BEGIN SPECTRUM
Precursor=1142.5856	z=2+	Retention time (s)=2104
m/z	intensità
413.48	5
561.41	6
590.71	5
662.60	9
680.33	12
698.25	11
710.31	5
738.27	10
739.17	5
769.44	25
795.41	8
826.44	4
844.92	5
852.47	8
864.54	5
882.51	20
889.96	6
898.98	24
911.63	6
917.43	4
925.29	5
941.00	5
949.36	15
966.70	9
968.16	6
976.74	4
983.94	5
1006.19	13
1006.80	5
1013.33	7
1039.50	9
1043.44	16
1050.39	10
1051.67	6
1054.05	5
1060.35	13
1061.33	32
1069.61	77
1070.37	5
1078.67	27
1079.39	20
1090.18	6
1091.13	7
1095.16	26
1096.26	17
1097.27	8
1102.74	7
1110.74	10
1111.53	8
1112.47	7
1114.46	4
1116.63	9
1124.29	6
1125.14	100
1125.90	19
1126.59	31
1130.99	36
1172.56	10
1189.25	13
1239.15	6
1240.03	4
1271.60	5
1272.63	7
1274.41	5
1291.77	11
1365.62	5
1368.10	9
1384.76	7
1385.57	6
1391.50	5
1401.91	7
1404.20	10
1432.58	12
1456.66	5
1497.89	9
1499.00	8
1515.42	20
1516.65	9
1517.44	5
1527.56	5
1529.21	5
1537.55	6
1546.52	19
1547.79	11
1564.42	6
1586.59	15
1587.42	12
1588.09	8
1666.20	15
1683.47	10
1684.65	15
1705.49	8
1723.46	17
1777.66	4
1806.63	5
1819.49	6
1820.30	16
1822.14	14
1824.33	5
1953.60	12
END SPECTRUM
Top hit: LC[Carbamidomethyl]LTLHNNEGSYLAHTQGKK
Estimated confidence: 0.99
Monoisotopic mass: 2283.1430 Da | Mass error: +6.0 ppm | Share of listed intensity explained: 33% | From protein: Splicing factor 3A subunit 2 (SF3A2, Q15428) | Protein positions: 58-77 | Residues whose order the peaks leave open: L1-T4, N8-E9, G10-S11, T16-K19
Peak annotations: y6 at 698.25; a6 at 710.31; b6 at 738.27; b6 iso1 at 739.17; y7 at 769.44; y8 at 882.51; y16^2 at 898.98; b8-NH3 or y17^2 at 949.36; b19^2 at 1069.61; b9 at 1095.16; b9 iso1 at 1096.26; y10-H2O at 1114.46; a10 at 1124.29; y11 at 1189.25; b11 at 1239.15; b11 iso1 at 1240.03; y13 at 1432.58; b13 at 1515.42; y14 at 1546.52; b14 at 1586.59; b14 iso1 at 1587.42; y15 at 1683.47; b15-H2O at 1705.49; b15 at 1723.46; b16-H2O at 1806.63

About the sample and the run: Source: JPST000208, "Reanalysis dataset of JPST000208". The sample originates from Homo sapiens. Digestion: trypsin. Which instrument? LTQ Orbitrap Velos. Fragments were measured at unit resolution, so match them within 0.5 m/z.